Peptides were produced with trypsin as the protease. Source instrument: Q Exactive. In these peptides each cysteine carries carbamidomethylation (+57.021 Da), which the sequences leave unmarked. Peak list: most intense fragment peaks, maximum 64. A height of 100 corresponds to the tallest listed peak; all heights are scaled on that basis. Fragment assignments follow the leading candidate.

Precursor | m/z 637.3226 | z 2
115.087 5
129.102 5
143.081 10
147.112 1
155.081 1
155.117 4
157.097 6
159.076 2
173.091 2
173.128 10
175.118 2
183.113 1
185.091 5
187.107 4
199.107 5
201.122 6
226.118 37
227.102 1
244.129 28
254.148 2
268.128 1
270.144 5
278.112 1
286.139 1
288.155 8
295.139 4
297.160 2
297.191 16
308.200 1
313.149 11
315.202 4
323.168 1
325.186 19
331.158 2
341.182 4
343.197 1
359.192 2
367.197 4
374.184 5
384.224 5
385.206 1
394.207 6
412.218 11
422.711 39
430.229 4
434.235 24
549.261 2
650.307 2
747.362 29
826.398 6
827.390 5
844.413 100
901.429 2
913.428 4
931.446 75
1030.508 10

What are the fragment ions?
{"y1": 175.118, "y4": 434.235, "y5": 549.261, "y6": 650.307, "y7": 747.362, "y7++": 374.184, "y8": 844.413, "y8++": 422.711, "y9": 931.446, "y10": 1030.508, "b2": 143.081, "b3": 244.129, "b4": 343.197, "b5": 430.229, "y8-H2O": 826.398, "y8-NH3": 827.390, "y9-H2O": 913.428, "b3-H2O": 226.118, "b4-H2O": 325.186, "b5-H2O": 412.218, "a2": 115.087, "a4": 315.202, "internal AT-H2O": 155.081, "internal SP-CO": 157.097, "internal GT": 159.076, "internal AT": 173.091, "internal TV-CO": 173.128, "internal TV-H2O": 183.113, "internal SP": 185.091, "internal VS": 187.107, "internal PT": 199.107, "internal TV": 201.122, "internal TVS-H2O": 270.144, "internal TVS": 288.155, "internal ATVS": 359.192, "internal TVSP": 385.206}

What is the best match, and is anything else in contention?
AATVSPPTDGTTR (almost certain)

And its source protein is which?
Microtubule associated protein 1A (MAP1A, F6VXP6, Macaca mulatta), residues 1446 to 1458; the same sequence is also encoded elsewhere (other genes: 1).

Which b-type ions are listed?
b2, b3, b4 and b5.